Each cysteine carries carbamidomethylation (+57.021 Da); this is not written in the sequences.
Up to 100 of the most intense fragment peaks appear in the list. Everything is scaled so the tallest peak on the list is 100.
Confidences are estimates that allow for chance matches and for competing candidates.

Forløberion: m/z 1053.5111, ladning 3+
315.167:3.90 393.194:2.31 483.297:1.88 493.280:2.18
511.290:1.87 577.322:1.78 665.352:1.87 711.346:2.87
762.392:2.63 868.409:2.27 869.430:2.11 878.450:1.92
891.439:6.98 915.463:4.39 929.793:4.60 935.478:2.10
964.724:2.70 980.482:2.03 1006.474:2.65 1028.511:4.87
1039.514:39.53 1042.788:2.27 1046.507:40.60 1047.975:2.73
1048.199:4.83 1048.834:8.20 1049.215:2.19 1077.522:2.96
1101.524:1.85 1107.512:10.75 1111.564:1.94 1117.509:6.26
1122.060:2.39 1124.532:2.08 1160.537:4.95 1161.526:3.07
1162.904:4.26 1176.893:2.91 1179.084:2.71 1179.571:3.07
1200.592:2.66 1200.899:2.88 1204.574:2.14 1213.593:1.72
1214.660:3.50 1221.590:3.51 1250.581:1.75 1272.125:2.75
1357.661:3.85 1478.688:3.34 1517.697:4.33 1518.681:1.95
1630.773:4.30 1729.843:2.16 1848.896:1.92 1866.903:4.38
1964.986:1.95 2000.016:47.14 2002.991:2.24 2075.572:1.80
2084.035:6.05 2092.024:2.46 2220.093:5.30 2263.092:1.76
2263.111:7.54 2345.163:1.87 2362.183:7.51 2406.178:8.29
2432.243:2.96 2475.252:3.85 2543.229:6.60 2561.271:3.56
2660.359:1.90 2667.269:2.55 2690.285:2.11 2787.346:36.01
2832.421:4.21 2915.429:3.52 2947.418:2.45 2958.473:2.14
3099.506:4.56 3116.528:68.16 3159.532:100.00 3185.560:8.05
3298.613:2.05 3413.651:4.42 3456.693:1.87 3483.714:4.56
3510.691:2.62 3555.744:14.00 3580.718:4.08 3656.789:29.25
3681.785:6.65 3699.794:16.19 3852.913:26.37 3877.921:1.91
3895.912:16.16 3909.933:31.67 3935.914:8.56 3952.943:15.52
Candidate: (ac)-SNKPFHYQDPFPLSEDRTEYYLLTR (toss-up) / SNK(ac)PFHYQDPFPLSEDRTEYYLLTR (long shot)
Same sequence; the site is what is uncertain.
Protein: Fumarate hydratase class I (HWQ14_17640, A0A7H8UI07)
Position in protein: 2-26
Protein's organism: Enterobacter cloacae
Measured neutral mass: 3157.511 Da
Peak identities under the best match:
2000.016	y16
2787.346	y22
2406.178	y19
2543.229	y20
929.793	y22(3+)
2915.429	y23
1214.660	y9
1272.125	y20(2+)
1122.060	y18(2+)
2690.285	y21
878.450	y14(2+)
665.352	y10(2+)
1101.524	b18(2+)

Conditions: The origin of the sample is Enterobacter cloacae. Sample details: strain: ATCC 23355; material: cell lysate; extract: streptavidin enrichment of click-labelled proteins. Digestion enzyme: trypsin. Tandem mass spectra were obtained on Q Exactive Plus. Note that fragments of known charge are reported as if singly charged.